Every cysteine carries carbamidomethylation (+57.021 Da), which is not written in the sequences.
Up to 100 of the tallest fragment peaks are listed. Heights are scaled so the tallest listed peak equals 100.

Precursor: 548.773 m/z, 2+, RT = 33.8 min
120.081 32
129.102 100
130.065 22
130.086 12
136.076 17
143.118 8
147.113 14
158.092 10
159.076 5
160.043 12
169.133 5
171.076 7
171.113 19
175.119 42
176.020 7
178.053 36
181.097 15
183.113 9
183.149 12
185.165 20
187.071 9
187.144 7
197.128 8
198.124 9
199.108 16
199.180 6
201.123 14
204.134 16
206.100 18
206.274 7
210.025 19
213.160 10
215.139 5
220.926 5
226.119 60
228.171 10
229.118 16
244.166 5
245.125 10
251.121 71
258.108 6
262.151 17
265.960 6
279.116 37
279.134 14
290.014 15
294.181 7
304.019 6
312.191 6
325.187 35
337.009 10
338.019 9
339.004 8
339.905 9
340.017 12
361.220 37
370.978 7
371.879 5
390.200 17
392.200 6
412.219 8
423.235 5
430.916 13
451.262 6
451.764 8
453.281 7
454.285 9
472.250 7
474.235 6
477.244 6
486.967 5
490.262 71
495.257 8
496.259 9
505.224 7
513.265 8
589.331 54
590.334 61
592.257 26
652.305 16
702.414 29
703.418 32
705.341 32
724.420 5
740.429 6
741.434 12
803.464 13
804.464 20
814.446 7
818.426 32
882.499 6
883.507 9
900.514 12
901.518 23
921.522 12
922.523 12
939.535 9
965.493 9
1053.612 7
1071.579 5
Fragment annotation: 120.081 imm F | 129.102 y1-H2O | 130.086 y1-NH3 | 147.113 y1 | 204.134 y2 | 251.121 a2 | 279.116 b2 | 390.200 y4 | 392.200 b3 | 505.224 y5 | 592.257 y6 | 705.341 y7 | 818.426 y8 | 965.493 y9
Proposed peptide: MFILSDGEGK (prob. 0.99)
Monoisotopic mass: 1095.5270 Da
Protein: Replication protein A 14 kDa subunit (RPA3, P35244)
Order not shown by the fragments: G7-E8

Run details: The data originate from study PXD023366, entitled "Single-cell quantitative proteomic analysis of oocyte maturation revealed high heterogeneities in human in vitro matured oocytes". The biological source of the sample is Homo sapiens. Proteins were cut into peptides with trypsin. Instrument: Q Exactive HF (fragmentation by HCD).